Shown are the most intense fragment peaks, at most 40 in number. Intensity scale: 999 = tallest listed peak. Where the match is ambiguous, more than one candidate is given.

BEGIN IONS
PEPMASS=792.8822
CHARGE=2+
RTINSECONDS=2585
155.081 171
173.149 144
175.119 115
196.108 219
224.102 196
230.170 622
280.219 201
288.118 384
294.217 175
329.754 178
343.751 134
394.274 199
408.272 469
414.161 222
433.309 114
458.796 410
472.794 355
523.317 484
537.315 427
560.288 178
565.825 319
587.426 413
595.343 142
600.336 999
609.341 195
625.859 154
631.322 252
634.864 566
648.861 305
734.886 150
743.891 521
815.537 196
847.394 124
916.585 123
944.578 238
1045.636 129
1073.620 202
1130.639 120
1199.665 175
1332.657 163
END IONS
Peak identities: y3 (288.118) | b1 (587.426) | b3 (815.537) | b4 (944.578) | b5 (1073.620) | b5^2+ (537.315) | b6 (1130.639) | b6^2+ (565.825) | y5-98 (414.161) | b7-98 (1199.665) | b7-98^2+ (600.336) | b8-98^2+ (648.861) | a4 (916.585) | p-98^2+ (743.891) | internal PG (155.081) | tag ion (230.170)
Match: [+229.1629]-K[+229.1629]VEEEGS[+79.9663]PGD
Estimated probability: 99%
Runners-up: -
Formula: C58[13C]8H108N13[15N]2O27P; Theoretical neutral mass: 1583.7486 Da; Precursor mass error: +0.8 ppm; Share of listed intensity explained: 50%; Bond coverage: 6 of 9; Protein match: Opioid growth factor receptor (OGFR, Q9NZT2); Protein's organism: Homo sapiens; Observed mass: 1583.750 Da; Termini: one end was not made by the enzyme; Order taken from the database: V2-E3, P8-D10

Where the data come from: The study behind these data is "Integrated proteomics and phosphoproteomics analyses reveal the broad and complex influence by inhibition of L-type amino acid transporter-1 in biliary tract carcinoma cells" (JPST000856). In terms of species, the sample is from Homo sapiens. Sample details: strain: HuCCT1; material: biliary tract cancer cells; extract: IMAC phosphopeptide enrichment. Proteins were cut into peptides with trypsin. Measurements were performed with Q Exactive as the instrument.